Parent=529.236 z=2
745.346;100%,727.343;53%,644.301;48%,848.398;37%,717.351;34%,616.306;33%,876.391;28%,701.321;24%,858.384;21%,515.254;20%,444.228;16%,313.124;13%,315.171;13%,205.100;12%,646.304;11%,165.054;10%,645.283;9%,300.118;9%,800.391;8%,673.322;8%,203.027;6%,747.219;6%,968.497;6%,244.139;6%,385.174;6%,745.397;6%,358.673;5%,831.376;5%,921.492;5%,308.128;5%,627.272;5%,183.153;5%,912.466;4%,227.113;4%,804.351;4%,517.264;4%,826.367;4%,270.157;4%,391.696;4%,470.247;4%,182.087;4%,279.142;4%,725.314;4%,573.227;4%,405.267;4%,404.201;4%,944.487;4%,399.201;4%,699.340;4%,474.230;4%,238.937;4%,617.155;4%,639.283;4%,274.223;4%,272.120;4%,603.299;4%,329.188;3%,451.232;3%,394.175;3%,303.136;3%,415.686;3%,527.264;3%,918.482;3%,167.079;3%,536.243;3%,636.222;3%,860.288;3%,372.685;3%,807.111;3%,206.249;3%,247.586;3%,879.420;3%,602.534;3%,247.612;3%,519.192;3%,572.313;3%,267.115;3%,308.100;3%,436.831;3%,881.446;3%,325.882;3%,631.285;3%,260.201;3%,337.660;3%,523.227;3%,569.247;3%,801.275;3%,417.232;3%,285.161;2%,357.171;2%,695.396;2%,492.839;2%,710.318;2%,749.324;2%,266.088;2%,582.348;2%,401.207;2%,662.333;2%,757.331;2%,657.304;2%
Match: SRAEAETMY
Confidence in the match: 99%
Formula: C43H68N12O17S; Monoisotopic mass: 1056.4546 Da; Explained intensity: 54%; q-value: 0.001; Protein match: Keratin, type II cytoskeletal 8 (Krt8, P11679); Neutral mass: 1056.457 Da
Fragment annotation:
227.11 b2-NH3
244.14 b2
313.12 y2
315.17 b3
444.23 b4
515.25 b5
616.31 a6
627.27 b6-NH3
644.30 b6
717.35 a7
727.34 b7-H2O
745.35 b7
848.40 a8
858.38 b8-H2O
876.39 b8

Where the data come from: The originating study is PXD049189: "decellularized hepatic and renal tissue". Source organism: Mus musculus. The protease used was trypsin. Measurements were performed with impact II as the instrument.